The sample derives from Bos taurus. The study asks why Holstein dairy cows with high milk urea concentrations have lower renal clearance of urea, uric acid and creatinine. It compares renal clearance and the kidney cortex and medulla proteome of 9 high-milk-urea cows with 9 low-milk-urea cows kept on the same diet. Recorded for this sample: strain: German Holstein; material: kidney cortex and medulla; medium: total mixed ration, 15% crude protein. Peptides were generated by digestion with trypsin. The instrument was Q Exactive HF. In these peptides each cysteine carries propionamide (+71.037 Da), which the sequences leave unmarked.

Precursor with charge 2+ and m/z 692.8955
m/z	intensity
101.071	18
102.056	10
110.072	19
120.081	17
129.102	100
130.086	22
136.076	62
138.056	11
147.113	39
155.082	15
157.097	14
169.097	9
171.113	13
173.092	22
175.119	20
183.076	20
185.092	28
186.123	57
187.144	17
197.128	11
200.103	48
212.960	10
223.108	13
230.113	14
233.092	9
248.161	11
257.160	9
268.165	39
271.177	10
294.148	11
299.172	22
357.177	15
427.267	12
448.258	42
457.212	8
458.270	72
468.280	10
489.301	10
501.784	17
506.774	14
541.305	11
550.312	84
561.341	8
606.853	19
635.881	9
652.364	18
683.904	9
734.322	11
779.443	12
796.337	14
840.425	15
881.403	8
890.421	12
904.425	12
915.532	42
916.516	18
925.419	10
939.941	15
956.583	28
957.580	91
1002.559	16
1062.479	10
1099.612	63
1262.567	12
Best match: ATLPSPEKLPGFK (very high, 99%)
Modifications: none; Calculated mass: 1383.7762 Da; Mass error: +0.2 ppm; Bonds covered: 7 of 12; Taxon: Bos taurus; Order not shown by the fragments: A1-T2, P6-K8, P10-F12
Labelled peaks: imm. E at 102.056; imm. F at 120.081; y(1)-18 at 129.102; y(1)-17 at 130.086; y(1) at 147.113; b(2)-18 at 155.082; b(2) at 173.092; b(3)-18 at 268.165; y(4) at 448.258; y(8)^2 at 458.270; int. PEKL at 468.280; y(9)^2 at 501.784; y(10)-18^2 at 541.305; y(10)^2 at 550.312; y(5) at 561.341; y(11)^2 at 606.853; int. PSPEKL at 652.364; y(8) at 915.532; y(9) at 1002.559; y(10) at 1099.612